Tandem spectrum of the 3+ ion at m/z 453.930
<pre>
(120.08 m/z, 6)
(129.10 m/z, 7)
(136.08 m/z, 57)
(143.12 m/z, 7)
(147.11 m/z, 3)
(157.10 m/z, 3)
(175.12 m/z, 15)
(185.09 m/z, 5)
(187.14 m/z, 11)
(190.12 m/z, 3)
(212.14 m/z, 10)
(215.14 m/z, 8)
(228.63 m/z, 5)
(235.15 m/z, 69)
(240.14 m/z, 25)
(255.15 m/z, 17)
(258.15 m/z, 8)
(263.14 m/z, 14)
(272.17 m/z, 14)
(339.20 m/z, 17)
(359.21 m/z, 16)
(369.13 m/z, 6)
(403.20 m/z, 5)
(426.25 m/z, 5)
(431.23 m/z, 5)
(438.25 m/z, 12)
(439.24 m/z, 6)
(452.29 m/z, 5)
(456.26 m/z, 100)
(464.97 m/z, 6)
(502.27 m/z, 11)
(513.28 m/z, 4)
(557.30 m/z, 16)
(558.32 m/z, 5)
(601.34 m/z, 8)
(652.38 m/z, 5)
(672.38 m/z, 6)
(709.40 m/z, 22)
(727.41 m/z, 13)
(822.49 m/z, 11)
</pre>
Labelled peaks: {"y4": 456.26, "a2": 235.15, "imm Y": 136.08, "int VAS-H2O": 240.14, "y7-H2O": 709.40, "y2-NH3": 255.15, "y5": 557.30, "y3": 359.21, "y1": 175.12, "b2": 263.14, "y2": 272.17, "y7": 727.41, "y4-H2O": 438.25, "b5-H2O": 502.27, "int LT-CO": 187.14, "y8-H2O": 822.49, "int VAS": 258.15, "int LT": 215.14, "b7-H2O": 672.38, "y4^2+": 228.63, "b4-H2O": 403.20, "y6-H2O": 652.38, "int PS": 185.09, "int PS-CO": 157.10}
Potential peptides:
#1 YVASVLGLTPSPR | 99%
Theoretical neutral mass: 1358.7558 Da | Share of listed intensity explained: 82% | Measured neutral mass: 1358.768 Da | Residues whose order the peaks leave open: Y1-V2, A3-L6, G7-L8

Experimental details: Source species: Homo sapiens. Digestion enzyme: trypsin. Dissociation method: HCD.